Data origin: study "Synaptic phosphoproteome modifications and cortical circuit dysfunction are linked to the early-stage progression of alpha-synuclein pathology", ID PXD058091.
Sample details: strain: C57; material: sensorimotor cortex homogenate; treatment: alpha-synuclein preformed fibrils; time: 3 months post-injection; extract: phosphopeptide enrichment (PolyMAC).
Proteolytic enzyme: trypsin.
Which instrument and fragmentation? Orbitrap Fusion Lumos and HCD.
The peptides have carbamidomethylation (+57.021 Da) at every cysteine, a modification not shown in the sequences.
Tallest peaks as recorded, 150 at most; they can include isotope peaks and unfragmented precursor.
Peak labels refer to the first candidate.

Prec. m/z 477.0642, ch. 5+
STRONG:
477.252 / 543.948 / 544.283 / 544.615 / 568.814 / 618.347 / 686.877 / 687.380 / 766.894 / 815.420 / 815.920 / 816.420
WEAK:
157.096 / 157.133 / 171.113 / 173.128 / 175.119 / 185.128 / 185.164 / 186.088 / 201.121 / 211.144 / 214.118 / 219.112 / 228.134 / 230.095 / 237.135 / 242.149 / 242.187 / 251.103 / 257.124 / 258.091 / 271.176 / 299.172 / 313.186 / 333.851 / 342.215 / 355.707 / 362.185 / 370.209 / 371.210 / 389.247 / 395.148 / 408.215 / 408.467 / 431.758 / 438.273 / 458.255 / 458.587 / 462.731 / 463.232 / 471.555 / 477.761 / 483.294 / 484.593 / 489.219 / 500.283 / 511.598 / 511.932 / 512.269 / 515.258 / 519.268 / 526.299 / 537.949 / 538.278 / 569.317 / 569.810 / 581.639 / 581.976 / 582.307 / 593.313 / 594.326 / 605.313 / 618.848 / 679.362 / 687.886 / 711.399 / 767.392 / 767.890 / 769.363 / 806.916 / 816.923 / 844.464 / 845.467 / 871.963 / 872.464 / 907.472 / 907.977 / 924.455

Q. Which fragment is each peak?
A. 157.10 is b2; 157.13 is int(AL-CO); 171.11 is int(LG); 175.12 is y1; 185.13 is int(AL); 186.09 is int(GGA); 211.14 is int(IP); 228.13 is int(LGG); 230.10 is int(PC-CO); 237.14 is int(HV); 242.15 is int(GAL); 242.19 is a3; 258.09 is int(PC); 299.17 is int(LGGA); 313.19 is int(GALA); 395.15 is int(PCH); 431.76 is y7^2; 458.26 is y11^3; 458.59 is y11^3 isotope; 500.28 is y8^2; 511.60 is y12^3; 511.93 is y12^3 isotope; 512.27 is y12^3 2nd isotope; 543.95 is y13^3; 544.28 is y13^3 isotope; 544.62 is y13^3 2nd isotope; 568.81 is y9^2; 569.32 is y9^2 isotope; 581.64 is y14^3; 581.98 is y14^3 isotope; 582.31 is y14^3 2nd isotope; 593.31 is y5; 605.31 is y15^3; 618.35 is y10^2; 618.85 is y10^2 isotope; 686.88 is y11^2; 687.38 is y11^2 isotope; 687.89 is y11^2 2nd isotope; 766.89 is y12^2; 767.39 is y12^2 isotope; 767.89 is y12^2 2nd isotope; 806.92 is y13-NH3^2; 815.42 is y13^2; 815.92 is y13^2 isotope; 816.42 is y13^2 2nd isotope; 816.92 is y13^2 3rd isotope; 871.96 is y14^2; 872.46 is y14^2 isotope; 907.47 is y15^2; 907.98 is y15^2 isotope

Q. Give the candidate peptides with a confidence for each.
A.
1. GVLGGALAIPCHVHHLRPPHSR: confident

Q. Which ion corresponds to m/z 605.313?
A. The identity of the m/z 605.313 peak is y15^3: the last 15 residues (AIPCHVHHLRPPHSR), charge 3+.